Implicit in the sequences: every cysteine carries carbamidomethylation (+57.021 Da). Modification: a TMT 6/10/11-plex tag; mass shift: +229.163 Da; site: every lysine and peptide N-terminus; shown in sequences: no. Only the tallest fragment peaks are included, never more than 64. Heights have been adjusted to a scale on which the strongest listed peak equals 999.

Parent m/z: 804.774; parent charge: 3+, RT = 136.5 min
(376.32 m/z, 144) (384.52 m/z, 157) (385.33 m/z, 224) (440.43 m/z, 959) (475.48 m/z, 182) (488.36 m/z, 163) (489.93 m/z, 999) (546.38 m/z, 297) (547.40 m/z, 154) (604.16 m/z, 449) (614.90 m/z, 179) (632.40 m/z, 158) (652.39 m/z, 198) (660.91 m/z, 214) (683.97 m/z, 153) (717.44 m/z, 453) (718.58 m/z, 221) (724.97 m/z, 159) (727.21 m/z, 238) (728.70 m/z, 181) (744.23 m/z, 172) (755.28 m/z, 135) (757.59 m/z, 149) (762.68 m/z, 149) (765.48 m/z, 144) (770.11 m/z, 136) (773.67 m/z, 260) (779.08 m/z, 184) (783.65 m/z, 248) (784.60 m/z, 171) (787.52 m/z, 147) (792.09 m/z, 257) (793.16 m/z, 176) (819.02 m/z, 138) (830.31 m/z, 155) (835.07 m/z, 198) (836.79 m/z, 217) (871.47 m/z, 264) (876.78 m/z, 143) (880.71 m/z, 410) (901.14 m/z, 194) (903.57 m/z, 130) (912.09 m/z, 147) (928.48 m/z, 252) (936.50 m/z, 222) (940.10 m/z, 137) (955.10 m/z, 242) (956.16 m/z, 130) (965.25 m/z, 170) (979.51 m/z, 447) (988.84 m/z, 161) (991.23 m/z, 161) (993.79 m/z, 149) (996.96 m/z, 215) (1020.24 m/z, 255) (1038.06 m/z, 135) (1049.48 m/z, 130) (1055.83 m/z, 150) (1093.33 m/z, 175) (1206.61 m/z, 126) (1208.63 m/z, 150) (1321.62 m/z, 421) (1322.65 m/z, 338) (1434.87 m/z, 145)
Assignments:
* 652.39 = y5
* 765.48 = y6 +I
* 979.51 = y8 +VD
* 1321.62 = y12
* 1434.87 = y13 +L
* 376.32 = b5²⁺
* 440.43 = b6²⁺ +Q
* 489.93 = b7²⁺ +V
* 546.38 = b8²⁺ +L
* 632.40 = b10²⁺ +N[+0.9840]G
* 660.91 = b11²⁺ +G
* 717.44 = b12²⁺ +I
* 1055.83 = b18²⁺
* 604.16 = y11²⁺ or b9²⁺
* 880.71 = y7 or b15²⁺
* 1206.61 = y11 or b9
* 1322.65 = y12 M+1
Best hit: IIASHQVLN[+0.9840]GGIVDIFSDQR, 95%
Formula: C104[13C]4H175N28[15N]O33 | Protein: Microtubule-actin cross-linking factor 1, isoforms 1/2/3/4/5 (MACF1, Q9UPN3) | Protein positions: 2725-2744 | Protein's organism: Homo sapiens | Measured neutral mass: 2411.300 Da | Residues the ladder does not order: I1-H5, N9-G10, V13-D14, F16-D18, Q19-R20

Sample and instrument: The sample comes from Homo sapiens. Proximity-labeling proteomics compared the interaction partners of the closely related G protein subunits Gαi1 and Gαi2 to explain why Gαi1 engages targets such as PDZ-RhoGEF more strongly. Labeled proteins were digested on bead, multiplexed with TMT 11-plex and fractionated, so each run mixes all conditions. The peptides result from digestion with trypsin. The spectra come from Orbitrap Fusion, and fragmentation was by CID. MS2 resolution: low (0.5 m/z tolerance).